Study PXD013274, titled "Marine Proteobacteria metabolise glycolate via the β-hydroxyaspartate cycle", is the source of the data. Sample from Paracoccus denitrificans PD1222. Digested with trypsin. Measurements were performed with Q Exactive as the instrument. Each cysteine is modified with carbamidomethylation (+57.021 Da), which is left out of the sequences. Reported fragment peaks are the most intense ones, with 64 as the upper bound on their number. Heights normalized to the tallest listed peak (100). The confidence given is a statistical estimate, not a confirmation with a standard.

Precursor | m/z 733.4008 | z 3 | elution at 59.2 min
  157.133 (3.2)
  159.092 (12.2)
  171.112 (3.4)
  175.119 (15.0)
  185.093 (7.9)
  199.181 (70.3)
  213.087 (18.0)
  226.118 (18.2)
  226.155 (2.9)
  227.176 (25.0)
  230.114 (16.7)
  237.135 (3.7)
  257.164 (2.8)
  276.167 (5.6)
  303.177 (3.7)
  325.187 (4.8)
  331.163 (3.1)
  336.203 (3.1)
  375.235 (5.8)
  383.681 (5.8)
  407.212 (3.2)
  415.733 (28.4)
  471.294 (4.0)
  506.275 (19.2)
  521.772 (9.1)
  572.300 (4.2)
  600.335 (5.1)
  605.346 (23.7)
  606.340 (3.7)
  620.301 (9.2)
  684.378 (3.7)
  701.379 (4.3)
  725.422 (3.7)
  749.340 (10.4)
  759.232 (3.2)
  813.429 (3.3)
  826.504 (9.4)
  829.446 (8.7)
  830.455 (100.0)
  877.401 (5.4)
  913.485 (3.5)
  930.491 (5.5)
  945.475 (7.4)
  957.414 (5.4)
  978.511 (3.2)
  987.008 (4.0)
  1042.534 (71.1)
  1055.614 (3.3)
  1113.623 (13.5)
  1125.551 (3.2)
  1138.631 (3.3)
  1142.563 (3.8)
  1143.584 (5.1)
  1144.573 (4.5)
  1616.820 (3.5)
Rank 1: IITQKLETQTPDPQVMVTR - 0.99
Mods: none
Calculated mass: 2197.1777 Da
Precursor mass error: +1.3 ppm
Bond coverage: 11 of 18
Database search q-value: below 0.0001
Protein: Polysaccharide export protein (Pden_1559, A1B2B5)
Position in protein: 160-178
Precursor neutral mass: 2197.181 Da
Residues the ladder does not order: T3-E7, T8-Q9, P13-Q14
Annotation:
  157.133 (3.2) "none"
  159.092 (12.2) "none"
  171.112 (3.4) "none"
  175.119 (15.0) "y(1)"
  185.093 (7.9) "internal-PD-CO"
  199.181 (70.3) "a(2)"
  213.087 (18.0) "internal-PD"
  226.118 (18.2) "internal-PQ"
  226.155 (2.9) "none"
  227.176 (25.0) "b(2)"
  230.114 (16.7) "internal-TQ"
  237.135 (3.7) "none"
  257.164 (2.8) "none"
  276.167 (5.6) "y(2)"
  303.177 (3.7) "y(5)^2"
  325.187 (4.8) "internal-PQV"
  331.163 (3.1) "internal-TQT"
  336.203 (3.1) "none"
  375.235 (5.8) "y(3)"
  383.681 (5.8) "none"
  407.212 (3.2) "none"
  415.733 (28.4) "y(7)^2"
  471.294 (4.0) "internal-ITQK"
  506.275 (19.2) "y(4)"
  521.772 (9.1) "y(9)^2"
  572.300 (4.2) "y(10)^2"
  600.335 (5.1) "none"
  605.346 (23.7) "y(5)"
  606.340 (3.7) "none"
  620.301 (9.2) "none"
  684.378 (3.7) "none"
  701.379 (4.3) "none"
  725.422 (3.7) "none"
  749.340 (10.4) "none"
  759.232 (3.2) "none"
  813.429 (3.3) "y(7)-NH3"
  826.504 (9.4) "b(7)"
  829.446 (8.7) "none"
  830.455 (100.0) "y(7)"
  877.401 (5.4) "none"
  913.485 (3.5) "none"
  930.491 (5.5) "none"
  945.475 (7.4) "y(8)"
  957.414 (5.4) "none"
  978.511 (3.2) "none"
  987.008 (4.0) "none"
  1042.534 (71.1) "y(9)"
  1055.614 (3.3) "b(9)"
  1113.623 (13.5) "none"
  1125.551 (3.2) "none"
  1138.631 (3.3) "none"
  1142.563 (3.8) "none"
  1143.584 (5.1) "y(10)"
  1144.573 (4.5) "none"
  1616.820 (3.5) "none"